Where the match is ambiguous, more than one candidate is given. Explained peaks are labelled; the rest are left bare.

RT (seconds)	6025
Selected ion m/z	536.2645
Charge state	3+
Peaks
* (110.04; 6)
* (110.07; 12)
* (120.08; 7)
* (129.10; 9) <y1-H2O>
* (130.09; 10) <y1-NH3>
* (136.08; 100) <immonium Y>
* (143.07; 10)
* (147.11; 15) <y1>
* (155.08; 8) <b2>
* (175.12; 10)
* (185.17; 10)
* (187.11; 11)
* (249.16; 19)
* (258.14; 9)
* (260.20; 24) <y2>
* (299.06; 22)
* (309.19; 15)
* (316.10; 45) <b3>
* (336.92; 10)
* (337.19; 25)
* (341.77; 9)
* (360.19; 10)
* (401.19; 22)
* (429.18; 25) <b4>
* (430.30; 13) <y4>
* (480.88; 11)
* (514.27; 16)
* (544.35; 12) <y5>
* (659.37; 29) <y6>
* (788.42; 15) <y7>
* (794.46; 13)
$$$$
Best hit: GPC[Carboxymethyl]IIYNEDNGIIK
Certainty: 0.99
Lower-ranked matches: none close
Modifications: carboxymethylation on C3
Molecular formula: C70H111N17O24S
Mass error: +0.5 ppm
Intensity explained: 55%
Bond coverage: 9 of 13
Species: Homo sapiens
Measured neutral mass: 1605.772 Da
Residues whose order the peaks leave open: G1-P2, I5-N7, G11-I12

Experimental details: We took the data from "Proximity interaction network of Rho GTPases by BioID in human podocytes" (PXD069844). The sample originates from Homo sapiens. Recorded for this sample: material: immortalized podocytes, streptavidin pulldown. The sample was digested using trypsin. The instrument was Orbitrap Fusion.